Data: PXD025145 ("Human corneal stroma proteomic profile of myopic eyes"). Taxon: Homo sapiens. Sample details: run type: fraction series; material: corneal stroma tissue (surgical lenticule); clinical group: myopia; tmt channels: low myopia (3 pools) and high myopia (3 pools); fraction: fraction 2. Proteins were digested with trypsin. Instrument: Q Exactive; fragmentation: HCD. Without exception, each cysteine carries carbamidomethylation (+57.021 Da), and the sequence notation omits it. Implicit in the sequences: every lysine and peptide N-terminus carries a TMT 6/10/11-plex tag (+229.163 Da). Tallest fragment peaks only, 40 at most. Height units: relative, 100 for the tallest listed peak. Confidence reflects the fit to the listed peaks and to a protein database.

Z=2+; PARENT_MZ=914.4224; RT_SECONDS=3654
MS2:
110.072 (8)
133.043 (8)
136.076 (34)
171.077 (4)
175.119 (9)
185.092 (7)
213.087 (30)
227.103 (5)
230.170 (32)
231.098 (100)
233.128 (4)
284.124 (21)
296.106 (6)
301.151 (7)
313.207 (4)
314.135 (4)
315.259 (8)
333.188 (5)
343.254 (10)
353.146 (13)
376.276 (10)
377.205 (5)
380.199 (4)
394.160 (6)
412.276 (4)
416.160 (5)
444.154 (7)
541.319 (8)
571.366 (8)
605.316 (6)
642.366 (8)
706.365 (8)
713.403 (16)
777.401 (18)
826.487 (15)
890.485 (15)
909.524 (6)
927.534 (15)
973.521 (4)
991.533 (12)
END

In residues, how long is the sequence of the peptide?
14 residues long.

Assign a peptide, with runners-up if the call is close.
1. M[+15.9949]VETALTPDACYPD [near certain, 99%]

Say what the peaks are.
immonium C(cam) at 133.043 | immonium Y at 136.076 | y2-H2O+ at 213.087 | intact tag at 230.170 | y2+ at 231.098 | int PDA at 284.124 | int TPD at 314.135 | b1+ at 377.205 | y3+ at 394.160 | b2-CH4SO+ at 412.276 | int PDAC at 444.154 | b3-CH4SO+ at 541.319 | b3+ at 605.316 | b4-CH4SO+ at 642.366 | b4+ at 706.365 | b5-CH4SO+ at 713.403 | b5+ at 777.401 | b6-CH4SO+ at 826.487 | b6+ at 890.485 | b7-CH4SO+ at 927.534 | b7-H2O+ at 973.521 | b7+ at 991.533

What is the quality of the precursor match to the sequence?
Expected m/z 914.4207; deviation +1.8 ppm.

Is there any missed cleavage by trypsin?
Missed sites: 0.

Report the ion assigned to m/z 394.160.
Ion: y3+. m/z: 394.160. Corresponds to the last 3 residues (YPD), charge 1+.